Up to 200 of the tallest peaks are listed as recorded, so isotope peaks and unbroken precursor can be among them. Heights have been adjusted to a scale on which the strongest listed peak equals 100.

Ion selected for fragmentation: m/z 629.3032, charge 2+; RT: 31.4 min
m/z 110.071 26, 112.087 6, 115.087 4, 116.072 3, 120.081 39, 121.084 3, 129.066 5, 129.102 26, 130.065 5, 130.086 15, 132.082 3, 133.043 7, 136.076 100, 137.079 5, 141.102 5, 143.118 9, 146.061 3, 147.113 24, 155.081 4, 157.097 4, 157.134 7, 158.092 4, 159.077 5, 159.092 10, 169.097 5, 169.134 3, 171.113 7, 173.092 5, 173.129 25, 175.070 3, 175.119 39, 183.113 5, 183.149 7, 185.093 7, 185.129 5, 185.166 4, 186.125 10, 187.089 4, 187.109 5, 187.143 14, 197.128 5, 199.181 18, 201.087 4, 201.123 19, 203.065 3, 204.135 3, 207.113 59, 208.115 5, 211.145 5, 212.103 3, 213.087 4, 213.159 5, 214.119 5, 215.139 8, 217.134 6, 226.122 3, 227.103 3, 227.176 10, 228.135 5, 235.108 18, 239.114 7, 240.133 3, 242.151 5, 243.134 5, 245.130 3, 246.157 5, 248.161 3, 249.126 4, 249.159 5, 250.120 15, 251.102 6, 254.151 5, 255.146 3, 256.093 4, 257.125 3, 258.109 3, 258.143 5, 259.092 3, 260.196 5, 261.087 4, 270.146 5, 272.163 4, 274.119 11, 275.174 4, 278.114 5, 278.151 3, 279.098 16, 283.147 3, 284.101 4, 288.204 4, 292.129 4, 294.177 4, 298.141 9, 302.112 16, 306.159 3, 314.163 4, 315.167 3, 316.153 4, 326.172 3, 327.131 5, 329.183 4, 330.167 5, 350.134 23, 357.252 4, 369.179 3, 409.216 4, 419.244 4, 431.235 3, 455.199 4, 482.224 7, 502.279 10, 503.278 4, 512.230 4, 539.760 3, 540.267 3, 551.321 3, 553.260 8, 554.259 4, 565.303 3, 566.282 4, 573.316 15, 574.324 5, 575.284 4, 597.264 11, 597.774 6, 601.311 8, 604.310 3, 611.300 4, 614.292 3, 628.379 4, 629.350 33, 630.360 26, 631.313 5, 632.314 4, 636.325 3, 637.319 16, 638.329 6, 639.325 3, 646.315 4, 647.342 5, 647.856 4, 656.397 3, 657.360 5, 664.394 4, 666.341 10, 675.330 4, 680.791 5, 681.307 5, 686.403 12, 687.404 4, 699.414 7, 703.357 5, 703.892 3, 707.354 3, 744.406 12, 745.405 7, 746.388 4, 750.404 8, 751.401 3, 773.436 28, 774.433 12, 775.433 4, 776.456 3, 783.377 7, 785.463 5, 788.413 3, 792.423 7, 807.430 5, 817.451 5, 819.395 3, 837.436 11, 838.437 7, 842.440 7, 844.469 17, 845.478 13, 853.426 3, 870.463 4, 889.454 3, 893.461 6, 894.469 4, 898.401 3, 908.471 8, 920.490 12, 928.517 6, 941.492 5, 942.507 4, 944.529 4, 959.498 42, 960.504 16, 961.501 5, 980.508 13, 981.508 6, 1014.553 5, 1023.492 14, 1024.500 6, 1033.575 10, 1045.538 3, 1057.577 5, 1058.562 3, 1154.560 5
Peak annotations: 112.087 immonium R-NH3, 136.076 immonium Y, 137.079 immonium Y isotope, 158.092 y1-NH3, 175.119 y1, 207.113 a2, 208.115 a2 isotope, 235.108 b2, 254.151 int ASL-H2O, 272.163 int ASL, 306.159 y2, 350.134 b3, 419.244 y3, 502.279 y4-CH4SO, 503.278 y4-CH4SO isotope, 566.282 y4, 573.316 y5-CH4SO, 574.324 y5-CH4SO isotope, 637.319 y5, 686.403 y6-CH4SO, 687.404 y6-CH4SO isotope, 750.404 y6, 751.401 y6 isotope, 773.436 y7-CH4SO, 774.433 y7-CH4SO isotope, 775.433 y7-CH4SO 2nd isotope, 837.436 y7, 838.437 y7 isotope, 844.469 y8-CH4SO, 845.478 y8-CH4SO isotope, 908.471 y8, 959.498 y9-CH4SO, 960.504 y9-CH4SO isotope, 961.501 y9-CH4SO 2nd isotope, 1023.492 y9, 1024.500 y9 isotope
Interpretation: AYDASLAM[+15.9949]LMR
Match confidence: uncertain, 60%
Other candidates: AYDASLAMLM[+15.9949]R, outside chance, 35%
The doubt is over which residue is modified.

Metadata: The specimen is from Homo sapiens. GFP-Trap immunoprecipitation from U2OS lysates, SDS-PAGE, and excision of gel bands. Proteins were reduced with TCEP, alkylated with chloroacetamide and digested with chymotrypsin. Analysed by nanoLC on an Orbitrap Fusion Lumos; phosphosites scored with Mascot/ptmRS. The peptide ions were fragmented by HCD; the mass spectrometer was Orbitrap Fusion Lumos.